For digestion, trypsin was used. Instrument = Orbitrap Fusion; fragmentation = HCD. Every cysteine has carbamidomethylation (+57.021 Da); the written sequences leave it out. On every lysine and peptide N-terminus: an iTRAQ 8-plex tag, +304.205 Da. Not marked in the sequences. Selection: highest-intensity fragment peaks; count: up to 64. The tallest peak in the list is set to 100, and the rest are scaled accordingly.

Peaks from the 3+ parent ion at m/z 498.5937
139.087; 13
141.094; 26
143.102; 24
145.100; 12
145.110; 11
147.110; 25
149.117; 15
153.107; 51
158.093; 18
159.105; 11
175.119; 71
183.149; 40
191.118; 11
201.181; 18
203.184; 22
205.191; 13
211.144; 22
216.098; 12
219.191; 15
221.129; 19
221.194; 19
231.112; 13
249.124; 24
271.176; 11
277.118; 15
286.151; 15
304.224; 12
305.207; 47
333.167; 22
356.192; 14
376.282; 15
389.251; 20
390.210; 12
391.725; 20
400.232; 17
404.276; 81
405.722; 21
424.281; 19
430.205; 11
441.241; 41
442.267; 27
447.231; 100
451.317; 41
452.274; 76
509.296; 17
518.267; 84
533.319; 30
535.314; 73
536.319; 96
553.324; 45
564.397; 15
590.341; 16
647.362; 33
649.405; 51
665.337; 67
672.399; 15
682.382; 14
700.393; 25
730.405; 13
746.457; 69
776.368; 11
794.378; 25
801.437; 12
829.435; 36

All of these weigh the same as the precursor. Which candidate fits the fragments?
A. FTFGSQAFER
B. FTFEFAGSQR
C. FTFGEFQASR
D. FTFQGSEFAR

The answer is FTFEFAGSQR, option B. Matching the b and y ions to the spectrum gives 5 for A, 11 for B, 5 for C and 5 for D.

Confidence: 99%
Assigned peaks: 158.093 y1-NH3, 175.119 y1, 216.098 internal AGS, 286.151 y2-NH3, 333.167 y6(2+), 390.210 y3, 424.281 a1, 430.205 y4-NH3, 447.231 y4, 452.274 b1, 518.267 y5, 535.314 b2-H2O, 553.324 b2, 665.337 y6, 672.399 a3, 682.382 b3-H2O, 700.393 b3, 776.368 y7-H2O, 794.378 y7, 829.435 b4
Likely also present: VEGGTPLFTLR, 3+, precursor 498.63. Ions: 389.251 y3, 536.319 y4, 590.341 b3, 647.362 b4, 649.405 y5, 746.457 y6